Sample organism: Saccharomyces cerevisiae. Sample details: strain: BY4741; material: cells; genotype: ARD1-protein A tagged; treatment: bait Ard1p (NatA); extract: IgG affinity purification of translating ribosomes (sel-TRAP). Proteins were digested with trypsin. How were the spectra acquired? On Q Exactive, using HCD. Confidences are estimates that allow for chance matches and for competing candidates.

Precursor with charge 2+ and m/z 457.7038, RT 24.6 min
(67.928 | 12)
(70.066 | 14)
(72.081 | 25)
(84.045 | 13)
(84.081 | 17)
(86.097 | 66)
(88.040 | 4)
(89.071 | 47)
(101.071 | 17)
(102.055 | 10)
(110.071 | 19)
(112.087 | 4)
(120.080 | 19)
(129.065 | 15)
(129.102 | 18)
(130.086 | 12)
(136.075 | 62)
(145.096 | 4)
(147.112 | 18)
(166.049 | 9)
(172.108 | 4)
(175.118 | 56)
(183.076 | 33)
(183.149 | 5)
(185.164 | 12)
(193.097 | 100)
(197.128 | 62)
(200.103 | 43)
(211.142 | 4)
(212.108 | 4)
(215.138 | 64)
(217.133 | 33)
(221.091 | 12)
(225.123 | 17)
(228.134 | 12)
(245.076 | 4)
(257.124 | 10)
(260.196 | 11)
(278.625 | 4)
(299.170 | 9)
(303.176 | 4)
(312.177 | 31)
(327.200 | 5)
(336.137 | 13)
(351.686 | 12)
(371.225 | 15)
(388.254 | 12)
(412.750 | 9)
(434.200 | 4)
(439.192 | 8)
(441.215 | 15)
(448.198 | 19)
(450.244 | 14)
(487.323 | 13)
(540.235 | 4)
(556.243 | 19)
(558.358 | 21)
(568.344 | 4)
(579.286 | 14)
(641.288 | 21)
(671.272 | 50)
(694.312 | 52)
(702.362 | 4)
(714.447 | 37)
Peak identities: 175.118 is y1 +R, 303.176 is y2 +Q, 450.244 is y3 +F, 579.286 is y4 +E, 694.312 is y5 +D, 221.091 is b2 +GY, 193.097 is a2, 84.045 is Imm-E-H2O, 88.040 is Imm-D, 101.071 is Imm-Q, 102.055 is Imm-E, 112.087 is Imm-R-NH3, 120.080 is Imm-F, 136.075 is Imm-Y
Peptide: GYDEFQR, probability 99%
Elemental formula: C40H55N11O14; Calculated monoisotopic mass: 913.3930 Da; Explained intensity: 29%; Bonds covered: 5 of 6; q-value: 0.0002; Protein: Phosphatidylinositol 4-kinase STT4 (STT4, P37297); Protein positions: 1887-1893; Taxon: Saccharomyces cerevisiae; Residues the ladder does not order: G1-Y2